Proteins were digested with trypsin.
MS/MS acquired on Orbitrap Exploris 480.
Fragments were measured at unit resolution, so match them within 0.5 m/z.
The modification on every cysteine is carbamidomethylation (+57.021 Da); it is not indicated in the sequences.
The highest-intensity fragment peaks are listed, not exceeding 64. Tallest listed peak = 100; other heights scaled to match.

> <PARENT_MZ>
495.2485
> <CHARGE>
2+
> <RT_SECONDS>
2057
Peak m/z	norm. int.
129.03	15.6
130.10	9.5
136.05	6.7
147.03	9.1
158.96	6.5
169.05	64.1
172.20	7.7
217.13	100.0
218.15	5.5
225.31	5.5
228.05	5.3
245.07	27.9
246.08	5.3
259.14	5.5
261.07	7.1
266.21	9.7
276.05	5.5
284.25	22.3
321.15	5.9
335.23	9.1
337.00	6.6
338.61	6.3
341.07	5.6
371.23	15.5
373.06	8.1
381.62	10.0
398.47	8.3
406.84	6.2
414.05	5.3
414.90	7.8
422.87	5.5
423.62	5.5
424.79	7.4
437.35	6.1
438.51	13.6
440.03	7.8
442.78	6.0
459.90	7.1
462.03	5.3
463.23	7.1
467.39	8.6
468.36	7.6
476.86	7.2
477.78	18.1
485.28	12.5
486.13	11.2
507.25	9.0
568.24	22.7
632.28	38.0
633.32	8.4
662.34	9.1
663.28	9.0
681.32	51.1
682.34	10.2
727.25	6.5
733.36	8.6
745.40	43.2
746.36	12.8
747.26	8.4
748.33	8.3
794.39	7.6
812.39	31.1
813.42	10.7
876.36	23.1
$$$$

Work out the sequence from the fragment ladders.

The precursor at m/z 495.2485, charge 2+, has a neutral mass of 988.482 Da.

Reading the y ions from the C-terminus, with water plus a proton (19.018) as the start:
y1 147.03: +128.01 = K/Q
y2 284.25: +137.22 = H
y3 371.23: +86.98 = S
y4 485.28: +114.05 = N
y5 632.28: +147.00 = tentatively F, or M(+15.99)
y6 745.40: +113.12 = L/I
y7 876.36: +130.96 = M
From the last y ion to the whole peptide (MH+): 113.13 = L/I

That gives LML[147.00]NSH(K/Q); these steps do not settle the rest. I and L are not distinguished.

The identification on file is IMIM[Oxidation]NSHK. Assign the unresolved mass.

M[Oxidation] weighs 147.035, for the gap of 147.00.
Peptide mass: 988.483 Da (calculated).

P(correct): 99%
Fragment matches:
129.03 → y1-H2O
147.03 → y1
217.13 → a2
245.07 → b2
266.21 → y2-H2O
284.25 → y2
371.23 → y3
485.28 → y4
632.28 → y5
633.32 → y5+i
745.40 → y6
746.36 → y6+i
876.36 → y7